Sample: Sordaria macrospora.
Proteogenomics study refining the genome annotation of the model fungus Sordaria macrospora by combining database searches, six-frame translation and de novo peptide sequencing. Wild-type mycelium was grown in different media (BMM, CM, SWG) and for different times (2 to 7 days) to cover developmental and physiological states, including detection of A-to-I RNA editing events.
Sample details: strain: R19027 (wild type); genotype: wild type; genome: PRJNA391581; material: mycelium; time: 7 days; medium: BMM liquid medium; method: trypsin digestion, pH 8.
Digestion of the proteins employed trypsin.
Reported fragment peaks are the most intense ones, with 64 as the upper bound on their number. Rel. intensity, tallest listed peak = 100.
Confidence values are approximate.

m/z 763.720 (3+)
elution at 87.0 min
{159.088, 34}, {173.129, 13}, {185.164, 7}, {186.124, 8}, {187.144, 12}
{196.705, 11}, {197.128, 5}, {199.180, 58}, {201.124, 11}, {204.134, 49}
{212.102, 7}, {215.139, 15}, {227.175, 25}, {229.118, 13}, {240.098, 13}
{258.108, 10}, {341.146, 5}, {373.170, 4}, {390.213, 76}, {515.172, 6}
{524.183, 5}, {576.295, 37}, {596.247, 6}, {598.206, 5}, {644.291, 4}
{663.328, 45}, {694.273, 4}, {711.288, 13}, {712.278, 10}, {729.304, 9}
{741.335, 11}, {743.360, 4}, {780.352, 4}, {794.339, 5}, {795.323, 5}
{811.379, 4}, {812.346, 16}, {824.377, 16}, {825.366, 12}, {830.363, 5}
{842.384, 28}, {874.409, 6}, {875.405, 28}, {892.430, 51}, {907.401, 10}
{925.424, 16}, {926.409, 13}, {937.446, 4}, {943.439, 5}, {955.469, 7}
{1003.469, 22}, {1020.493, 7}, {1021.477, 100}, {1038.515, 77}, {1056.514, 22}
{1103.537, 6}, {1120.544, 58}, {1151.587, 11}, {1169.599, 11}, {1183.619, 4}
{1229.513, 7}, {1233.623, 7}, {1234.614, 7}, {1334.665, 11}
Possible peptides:
1. LIND[Dehydrated]TSDTLTLVEQTSWWGK (35%)
2. LINDTSD[Dehydrated]TLTLVEQTSWWGK (35%)
3. LINDTS[Dehydrated]DTLTLVEQTSWWGK (5%)
4. LINDT[Dehydrated]SDTLTLVEQTSWWGK (5%)
Localization is not certain.
Protein: Fruit body lectin homologue (tap1, Q50IV4)
Peak annotations for the leading candidate:
{159.088, 34} <none>, {173.129, 13} <none>, {185.164, 7} <none>, {186.124, 8} <y2-H2O>, {187.144, 12} <int. TL-CO>
{196.705, 11} <none>, {197.128, 5} <int. TL-H2O>, {199.180, 58} <a2>, {201.124, 11} <int. VE-CO>, {204.134, 49} <y2>
{212.102, 7} <none>, {215.139, 15} <int. TL>, {227.175, 25} <b2>, {229.118, 13} <int. VE>, {240.098, 13} <int. EQ-H2O>
{258.108, 10} <int. EQ>, {341.146, 5} <none>, {373.170, 4} <none>, {390.213, 76} <y3>, {515.172, 6} <none>
{524.183, 5} <none>, {576.295, 37} <y4>, {596.247, 6} <none>, {598.206, 5} <none>, {644.291, 4} <none>
{663.328, 45} <y5>, {694.273, 4} <none>, {711.288, 13} <none>, {712.278, 10} <none>, {729.304, 9} <none>
{741.335, 11} <b7>, {743.360, 4} <none>, {780.352, 4} <none>, {794.339, 5} <none>, {795.323, 5} <none>
{811.379, 4} <none>, {812.346, 16} <none>, {824.377, 16} <b8-H2O>, {825.366, 12} <b8-NH3>, {830.363, 5} <none>
{842.384, 28} <b8>, {874.409, 6} <y7-H2O>, {875.405, 28} <y7-NH3>, {892.430, 51} <y7>, {907.401, 10} <none>
{925.424, 16} <none>, {926.409, 13} <none>, {937.446, 4} <b9-H2O>, {943.439, 5} <none>, {955.469, 7} <b9>
{1003.469, 22} <y8-H2O>, {1020.493, 7} <none>, {1021.477, 100} <y8>, {1038.515, 77} <b10-H2O>, {1056.514, 22} <b10>
{1103.537, 6} <y9-NH3>, {1120.544, 58} <y9>, {1151.587, 11} <b11-H2O>, {1169.599, 11} <b11>, {1183.619, 4} <none>
{1229.513, 7} <none>, {1233.623, 7} <y10>, {1234.614, 7} <none>, {1334.665, 11} <y11>